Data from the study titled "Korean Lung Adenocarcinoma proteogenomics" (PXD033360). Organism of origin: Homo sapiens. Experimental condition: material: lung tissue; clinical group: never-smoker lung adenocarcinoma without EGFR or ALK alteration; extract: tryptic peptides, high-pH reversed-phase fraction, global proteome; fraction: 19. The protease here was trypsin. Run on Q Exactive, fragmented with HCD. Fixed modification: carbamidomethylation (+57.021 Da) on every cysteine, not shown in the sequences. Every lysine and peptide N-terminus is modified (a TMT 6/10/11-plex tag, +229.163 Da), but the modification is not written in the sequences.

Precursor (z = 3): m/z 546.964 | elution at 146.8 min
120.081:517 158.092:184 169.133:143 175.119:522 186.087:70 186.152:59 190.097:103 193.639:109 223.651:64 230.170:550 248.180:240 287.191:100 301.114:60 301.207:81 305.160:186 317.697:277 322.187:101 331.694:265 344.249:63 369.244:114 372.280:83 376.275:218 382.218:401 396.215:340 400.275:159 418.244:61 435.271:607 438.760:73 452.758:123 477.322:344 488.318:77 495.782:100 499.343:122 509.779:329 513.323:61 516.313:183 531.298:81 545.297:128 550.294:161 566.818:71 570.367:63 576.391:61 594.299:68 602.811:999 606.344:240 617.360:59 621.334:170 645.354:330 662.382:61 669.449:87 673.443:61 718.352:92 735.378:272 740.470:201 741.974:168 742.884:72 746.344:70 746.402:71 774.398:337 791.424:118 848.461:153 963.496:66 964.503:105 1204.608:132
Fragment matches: 120.081 = immonium F; 158.092 = y1-NH3; 175.119 = y1; 186.087 = NA internal; 193.639 = b1^2; 230.170 = whole tag; 301.114 = NAD internal; 305.160 = y2-NH3; 322.187 = y2; 331.694 = b3^2; 396.215 = b4^2; 418.244 = y3-NH3; 435.271 = y3; 452.758 = b5^2; 509.779 = b6^2; 516.313 = b2-NH3; 545.297 = b7^2; 550.294 = y4; 594.299 = b8-NH3^2; 602.811 = b8^2; 621.334 = y5; 645.354 = b3-NH3; 662.382 = b3; 718.352 = y6-NH3; 735.378 = y6; 774.398 = b4-NH3; 791.424 = b4; 848.461 = y7; 1204.608 = b8
First choice: RFEELNADLFR
Match probability: 0.99
Runners-up: none in contention
Modified residues: only the fixed ones
Elemental formula: C71[13C]4H116N19[15N]O21
Theoretical neutral mass: 1637.8728 Da
Share of listed intensity explained: 62%
Bonds covered: 9 of 10